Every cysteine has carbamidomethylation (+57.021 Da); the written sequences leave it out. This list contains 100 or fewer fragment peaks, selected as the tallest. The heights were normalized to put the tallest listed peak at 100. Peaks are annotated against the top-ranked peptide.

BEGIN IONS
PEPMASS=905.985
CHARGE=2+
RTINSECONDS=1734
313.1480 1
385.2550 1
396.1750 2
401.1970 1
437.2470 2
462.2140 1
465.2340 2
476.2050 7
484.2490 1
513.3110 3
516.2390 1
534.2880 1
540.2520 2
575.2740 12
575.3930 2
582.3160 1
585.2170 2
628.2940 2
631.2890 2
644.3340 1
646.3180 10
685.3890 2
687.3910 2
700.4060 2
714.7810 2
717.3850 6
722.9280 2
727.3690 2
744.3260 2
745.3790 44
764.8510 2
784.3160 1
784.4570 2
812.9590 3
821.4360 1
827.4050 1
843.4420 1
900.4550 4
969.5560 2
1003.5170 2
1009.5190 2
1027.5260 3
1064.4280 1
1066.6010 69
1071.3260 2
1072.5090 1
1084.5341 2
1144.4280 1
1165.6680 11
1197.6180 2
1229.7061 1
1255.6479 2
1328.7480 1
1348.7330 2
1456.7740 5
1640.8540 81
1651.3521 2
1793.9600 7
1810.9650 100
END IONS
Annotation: {"385.26": "y3 +PLR", "513.31": "y4 +Q", "685.39": "y6 +AT", "784.46": "y7 +V", "969.56": "y9 +GQ", "1066.60": "y10 +P", "1165.67": "y11 +V", "1328.75": "y12 +Y", "1456.77": "y13 +Q", "1640.85": "y15 +PS", "646.32": "b6", "745.38": "b7 +V", "1027.53": "b10 +PGQ", "1197.62": "b12 +VA", "727.37": "b7-H2O", "1009.52": "b10-H2O", "717.39": "a7", "1810.97": "p", "313.15": "int. PSQ"}
What it could be:
1. GLPSQYVPGQVATQPLR: 0.99
Share of listed intensity explained: 79%
Bond coverage: 11 of 16
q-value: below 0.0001
Protein: Uncharacterized protein (PDIGIT_LOCUS9084, A0A9W4UHC6)
Taxon: Periconia digitata
Neutral mass: 1809.955 Da
Residues the ladder does not order: G1-L2, P3-S4, G9-Q10, P15-R17

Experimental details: The biological source of the sample is Periconia digitata. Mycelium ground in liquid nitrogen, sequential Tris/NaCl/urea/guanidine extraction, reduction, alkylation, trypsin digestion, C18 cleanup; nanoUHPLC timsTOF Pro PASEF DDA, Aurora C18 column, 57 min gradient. Recorded for this sample: strain: Y3 (CNCM I-4278); material: mycelium. Digestion: trypsin. The mass spectrometer used for acquisition was timsTOF Pro.